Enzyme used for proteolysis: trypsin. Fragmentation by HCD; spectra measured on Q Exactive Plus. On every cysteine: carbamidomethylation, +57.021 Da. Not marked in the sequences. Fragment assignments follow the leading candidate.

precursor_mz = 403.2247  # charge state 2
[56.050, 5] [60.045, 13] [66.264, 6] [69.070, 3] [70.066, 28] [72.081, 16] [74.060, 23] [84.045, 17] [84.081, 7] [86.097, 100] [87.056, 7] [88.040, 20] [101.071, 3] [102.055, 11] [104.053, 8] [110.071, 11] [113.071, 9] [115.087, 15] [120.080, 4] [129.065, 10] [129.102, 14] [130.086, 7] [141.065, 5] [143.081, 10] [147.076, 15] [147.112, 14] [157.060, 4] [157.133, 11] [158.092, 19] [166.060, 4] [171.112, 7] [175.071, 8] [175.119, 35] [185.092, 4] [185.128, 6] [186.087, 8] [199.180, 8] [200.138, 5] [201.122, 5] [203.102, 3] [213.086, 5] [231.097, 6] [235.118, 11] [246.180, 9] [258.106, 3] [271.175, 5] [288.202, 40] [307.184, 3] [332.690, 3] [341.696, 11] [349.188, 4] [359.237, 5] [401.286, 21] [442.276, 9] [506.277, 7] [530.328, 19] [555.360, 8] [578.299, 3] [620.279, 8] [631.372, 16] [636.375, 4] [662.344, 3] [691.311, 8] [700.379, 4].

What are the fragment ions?
a1+ = 60.045; imm T = 74.060; imm E-H2O = 84.045; imm L/I = 86.097; imm E = 102.055; a2+ = 147.076; b2-H2O+ = 157.060; y1-NH3+ = 158.092; b2+ = 175.071; y1+ = 175.119; internal TE-CO = 203.102; internal TE-H2O = 213.086; internal TE = 231.097; b3-H2O+ = 258.106; y2-NH3+ = 271.175; y2+ = 288.202; y5-H2O++ = 307.184; y3+ = 401.286; y4+ = 530.328; y5+ = 631.372

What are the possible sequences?
SSTELLR
Estimated confidence: 0.99
Close rivals: none

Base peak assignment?
mz=86.097; ion=imm L/I; description=the immonium ion of leucine or isoleucine